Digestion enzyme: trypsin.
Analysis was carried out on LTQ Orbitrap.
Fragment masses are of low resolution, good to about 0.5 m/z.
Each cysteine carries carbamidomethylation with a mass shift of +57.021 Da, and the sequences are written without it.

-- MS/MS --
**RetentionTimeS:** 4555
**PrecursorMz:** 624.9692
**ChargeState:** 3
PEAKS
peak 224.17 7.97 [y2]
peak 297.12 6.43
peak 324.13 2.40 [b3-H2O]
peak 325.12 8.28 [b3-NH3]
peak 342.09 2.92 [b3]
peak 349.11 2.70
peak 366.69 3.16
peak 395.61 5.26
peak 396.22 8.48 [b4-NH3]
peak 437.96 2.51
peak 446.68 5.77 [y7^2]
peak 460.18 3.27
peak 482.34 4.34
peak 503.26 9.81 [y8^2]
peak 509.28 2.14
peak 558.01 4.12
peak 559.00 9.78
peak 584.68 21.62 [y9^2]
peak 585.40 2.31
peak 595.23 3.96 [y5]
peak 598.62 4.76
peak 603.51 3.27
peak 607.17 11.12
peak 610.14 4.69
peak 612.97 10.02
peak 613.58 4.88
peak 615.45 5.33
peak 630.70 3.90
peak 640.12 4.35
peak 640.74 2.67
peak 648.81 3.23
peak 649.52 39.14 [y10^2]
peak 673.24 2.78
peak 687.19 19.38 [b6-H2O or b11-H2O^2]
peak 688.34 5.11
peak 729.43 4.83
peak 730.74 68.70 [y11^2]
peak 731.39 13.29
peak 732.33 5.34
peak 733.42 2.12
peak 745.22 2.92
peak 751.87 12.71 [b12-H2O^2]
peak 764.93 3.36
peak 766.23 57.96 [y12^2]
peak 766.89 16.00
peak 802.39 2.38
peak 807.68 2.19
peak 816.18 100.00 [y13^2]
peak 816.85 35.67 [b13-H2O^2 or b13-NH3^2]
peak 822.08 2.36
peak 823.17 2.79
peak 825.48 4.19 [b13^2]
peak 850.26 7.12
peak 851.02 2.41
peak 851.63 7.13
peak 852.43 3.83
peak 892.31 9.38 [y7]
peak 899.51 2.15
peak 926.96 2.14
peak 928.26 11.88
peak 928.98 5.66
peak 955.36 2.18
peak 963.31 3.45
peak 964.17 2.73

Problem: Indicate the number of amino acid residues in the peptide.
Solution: Residues: 15.

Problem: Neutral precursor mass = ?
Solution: 1871.886 Da, calculated as (m/z − 1.00728) × 3.

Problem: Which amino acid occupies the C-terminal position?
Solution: Lysine, symbol K.

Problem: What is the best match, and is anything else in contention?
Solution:
- QNVAYEYLCHLEEAK(+6.02) (prob. 99%)

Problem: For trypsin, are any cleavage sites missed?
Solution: Missed cleavages: none.

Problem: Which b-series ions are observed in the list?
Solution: b3 and b13.

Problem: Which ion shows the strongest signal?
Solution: mz=816.18; ion=y13^2; description=the last 13 residues (VAYEYLCHLEEAK), charge 2+